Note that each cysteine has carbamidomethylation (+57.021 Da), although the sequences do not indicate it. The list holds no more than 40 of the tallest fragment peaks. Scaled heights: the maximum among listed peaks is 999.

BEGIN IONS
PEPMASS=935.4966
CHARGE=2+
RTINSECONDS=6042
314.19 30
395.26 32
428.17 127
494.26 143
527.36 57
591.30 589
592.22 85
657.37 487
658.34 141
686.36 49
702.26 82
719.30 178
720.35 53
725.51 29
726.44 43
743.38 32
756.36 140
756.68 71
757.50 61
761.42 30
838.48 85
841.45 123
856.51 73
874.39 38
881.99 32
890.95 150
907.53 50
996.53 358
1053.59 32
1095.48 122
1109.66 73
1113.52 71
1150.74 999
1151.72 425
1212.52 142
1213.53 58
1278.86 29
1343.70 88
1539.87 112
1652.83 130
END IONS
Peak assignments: 527.36 (y5), 996.53 (y9), 1109.66 (y10), 841.45 (y15^2), 761.42 (b7), 874.39 (b8), 1343.70 (b12), 1539.87 (b14), 1652.83 (b15), 890.95 (b16^2), 314.19 (y3-NH3), 743.38 (b7-H2O), 856.51 (b8-H2O), 881.99 (b16-H2O^2)
Call: STPSFQLLPDKEPVLQA, probability 90%
Mods: none | Formula: C85H136N20O27 | Error: -5.2 ppm | Backbone bonds with an ion: 7 of 16 | Protein: Tryptophan synthase beta chain-like PALP domain-containing protein (AB1Y20_009742, A0AB34K5D7) | Organism: Prymnesium parvum | Residues the ladder does not order: S1-T2, P3-L7, P9-E12, P13-V14

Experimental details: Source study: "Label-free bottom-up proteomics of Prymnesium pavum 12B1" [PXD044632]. Material from Prymnesium parvum was analysed. Conditions of this sample: strain: 12B1; material: lyophilized cell pellet; extract: tryptic peptides (urea/SDS lysate). Peptides were generated by digestion with trypsin. Precursors were fragmented using CID; instrument: Orbitrap Fusion. Fragment m/z values are accurate only to about 0.5.